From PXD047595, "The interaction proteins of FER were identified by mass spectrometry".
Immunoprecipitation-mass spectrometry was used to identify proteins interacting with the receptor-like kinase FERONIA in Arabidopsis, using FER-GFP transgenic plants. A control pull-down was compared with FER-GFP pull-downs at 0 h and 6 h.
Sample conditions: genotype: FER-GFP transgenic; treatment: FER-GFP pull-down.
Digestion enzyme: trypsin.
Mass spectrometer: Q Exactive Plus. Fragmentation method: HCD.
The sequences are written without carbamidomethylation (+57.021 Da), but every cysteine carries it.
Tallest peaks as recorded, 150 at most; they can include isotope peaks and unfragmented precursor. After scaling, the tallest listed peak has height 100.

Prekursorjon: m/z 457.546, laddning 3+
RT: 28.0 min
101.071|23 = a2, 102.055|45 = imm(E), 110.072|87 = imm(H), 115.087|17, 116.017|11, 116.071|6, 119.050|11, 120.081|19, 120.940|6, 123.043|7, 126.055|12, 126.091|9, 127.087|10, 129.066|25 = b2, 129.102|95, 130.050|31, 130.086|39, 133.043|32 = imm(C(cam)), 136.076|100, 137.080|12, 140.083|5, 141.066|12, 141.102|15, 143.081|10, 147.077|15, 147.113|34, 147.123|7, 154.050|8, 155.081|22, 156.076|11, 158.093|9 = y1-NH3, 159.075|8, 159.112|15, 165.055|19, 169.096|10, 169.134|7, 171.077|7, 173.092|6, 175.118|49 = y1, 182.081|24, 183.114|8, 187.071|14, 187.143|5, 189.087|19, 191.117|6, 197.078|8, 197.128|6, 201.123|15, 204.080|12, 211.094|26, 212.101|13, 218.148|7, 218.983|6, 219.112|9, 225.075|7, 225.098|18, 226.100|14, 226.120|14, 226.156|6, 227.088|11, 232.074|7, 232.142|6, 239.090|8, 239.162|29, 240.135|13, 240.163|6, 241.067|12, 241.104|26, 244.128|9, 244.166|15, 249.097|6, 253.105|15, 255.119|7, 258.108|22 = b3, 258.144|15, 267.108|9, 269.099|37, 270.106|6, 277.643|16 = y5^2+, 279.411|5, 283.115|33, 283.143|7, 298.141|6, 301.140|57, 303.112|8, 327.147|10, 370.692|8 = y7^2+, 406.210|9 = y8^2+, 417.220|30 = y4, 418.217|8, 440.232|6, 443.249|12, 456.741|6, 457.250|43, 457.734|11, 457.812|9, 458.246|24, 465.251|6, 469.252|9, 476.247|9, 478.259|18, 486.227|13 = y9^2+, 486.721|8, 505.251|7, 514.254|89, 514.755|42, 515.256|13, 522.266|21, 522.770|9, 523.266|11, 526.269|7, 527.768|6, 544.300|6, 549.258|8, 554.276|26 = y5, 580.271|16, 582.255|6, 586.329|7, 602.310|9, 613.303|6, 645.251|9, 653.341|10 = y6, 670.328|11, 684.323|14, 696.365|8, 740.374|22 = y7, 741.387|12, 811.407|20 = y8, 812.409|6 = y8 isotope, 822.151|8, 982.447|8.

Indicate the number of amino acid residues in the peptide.
14 residues in total.

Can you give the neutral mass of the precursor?
1369.616 Da, where the mass equals 3 times (m/z − 1.00728).

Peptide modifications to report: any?
No modification to report.

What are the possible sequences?
AGEAACASVHGANR (very high)